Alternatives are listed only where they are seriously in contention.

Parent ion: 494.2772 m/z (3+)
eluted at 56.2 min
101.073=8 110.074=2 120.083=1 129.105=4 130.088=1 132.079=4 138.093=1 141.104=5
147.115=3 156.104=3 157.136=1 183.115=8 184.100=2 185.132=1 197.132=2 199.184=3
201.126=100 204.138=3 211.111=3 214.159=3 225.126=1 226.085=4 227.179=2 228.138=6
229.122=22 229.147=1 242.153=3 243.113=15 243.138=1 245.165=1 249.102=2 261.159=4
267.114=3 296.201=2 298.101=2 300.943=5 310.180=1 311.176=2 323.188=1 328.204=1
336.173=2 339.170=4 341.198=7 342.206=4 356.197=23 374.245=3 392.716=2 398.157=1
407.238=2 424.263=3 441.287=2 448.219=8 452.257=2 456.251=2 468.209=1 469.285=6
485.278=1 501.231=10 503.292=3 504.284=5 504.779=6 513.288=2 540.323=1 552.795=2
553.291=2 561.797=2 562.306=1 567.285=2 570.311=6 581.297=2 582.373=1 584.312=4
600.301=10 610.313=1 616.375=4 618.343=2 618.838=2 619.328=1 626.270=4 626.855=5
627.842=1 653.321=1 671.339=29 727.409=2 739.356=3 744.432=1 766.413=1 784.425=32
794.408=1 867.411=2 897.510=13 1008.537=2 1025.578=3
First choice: DLLNQIIAVC[+57.0215]HGK
Confidence in the match: almost certain
PTMs: carbamidomethylation on C10; Molecular formula: C64H109N19O19S; Monoisotopic mass: 1479.7868 Da; Error: +15.5 ppm; Cleavages seen: 11 of 12; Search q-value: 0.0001; Measured neutral mass: 1479.810 Da; Stretches of unproven order: D1-L2
Ion assignments:
101.07 Q immonium
110.07 H immonium
129.11 y1-H2O
130.09 y1-NH3
147.12 y1
157.14 internal-IA-CO
185.13 internal-IA
199.18 internal-LL-CO
201.13 a2
204.14 y2
211.11 b2-H2O
214.16 internal-QI-CO
227.18 internal-LL
228.14 internal-LN
229.12 b2
242.15 internal-QI
243.11 internal-NQ
298.10 internal-C[+57.0215]H
323.19 y3-H2O
336.17 y6^2
341.20 y3
342.21 b3
356.20 internal-LNQ
392.72 y7^2
456.25 b4
468.21 internal-AVC[+57.0215]H
469.29 internal-LLNQ
501.23 y4
504.78 y9-NH3^2
513.29 y9^2
561.80 y10-NH3^2
567.29 b5-NH3
570.31 y10^2
584.31 b5
600.30 y5
618.34 y11-NH3^2
626.86 y11^2
671.34 y6
784.43 y7
897.51 y8
1008.54 y9-NH3
1025.58 y9

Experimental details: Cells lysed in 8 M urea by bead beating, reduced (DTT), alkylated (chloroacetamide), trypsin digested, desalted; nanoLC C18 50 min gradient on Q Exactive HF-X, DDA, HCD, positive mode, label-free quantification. Sample conditions: material: bacterial cells; medium: meat simulation medium; time: exponential growth phase. Protein digestion was performed with trypsin. Spectra were acquired by HCD fragmentation; the instrument was Q Exactive HF-X.